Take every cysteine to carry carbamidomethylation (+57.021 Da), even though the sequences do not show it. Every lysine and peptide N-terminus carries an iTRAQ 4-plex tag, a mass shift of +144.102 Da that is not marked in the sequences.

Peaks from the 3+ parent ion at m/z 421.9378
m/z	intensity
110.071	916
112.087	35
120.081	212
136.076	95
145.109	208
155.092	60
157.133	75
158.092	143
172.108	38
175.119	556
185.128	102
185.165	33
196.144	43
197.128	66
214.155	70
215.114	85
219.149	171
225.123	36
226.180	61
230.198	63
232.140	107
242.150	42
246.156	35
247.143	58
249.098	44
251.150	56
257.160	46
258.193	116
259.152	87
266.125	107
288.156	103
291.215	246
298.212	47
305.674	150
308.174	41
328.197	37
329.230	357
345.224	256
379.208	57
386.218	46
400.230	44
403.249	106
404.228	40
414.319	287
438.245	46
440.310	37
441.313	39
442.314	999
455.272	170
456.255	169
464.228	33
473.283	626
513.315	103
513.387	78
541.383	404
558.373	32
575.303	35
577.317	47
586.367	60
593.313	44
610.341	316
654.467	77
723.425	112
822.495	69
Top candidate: LALVLHQLGR
Match probability: 99%
Next best: -
PTMs: only the fixed ones
Cleavages seen: 9 of 9
Protein match: Tetratricopeptide repeat protein 7B (Ttc7b, E9Q6P5)
Residues: 770-779
Observed mass: 1262.792 Da
Order not shown by the fragments: none
Fragment annotation:
110.071,immonium H
112.087,immonium R-NH3
145.109,whole tag
157.133,internal AL-CO
158.092,y1-NH3
175.119,y1
185.128,internal AL
214.155,internal QL-CO
215.114,y2-NH3
230.198,a1
232.140,y2
242.150,internal QL
251.150,internal LH
258.193,b1
266.125,internal HQ
305.674,y5(2+)
328.197,y3-NH3
329.230,b2
345.224,y3
379.208,internal LHQ
414.319,a3
442.314,b3
455.272,y4-H2O
456.255,y4-NH3
473.283,y4
513.387,a4
541.383,b4
593.313,y5-NH3
610.341,y5
654.467,b5
723.425,y6
822.495,y7

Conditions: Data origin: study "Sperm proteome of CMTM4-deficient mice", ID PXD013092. Sample organism: Mus musculus. Sample details: material: sperm; itraq mix: Cmtm4 knockout and wild type. The digest was prepared with trypsin. The mass spectrometer was Q Exactive.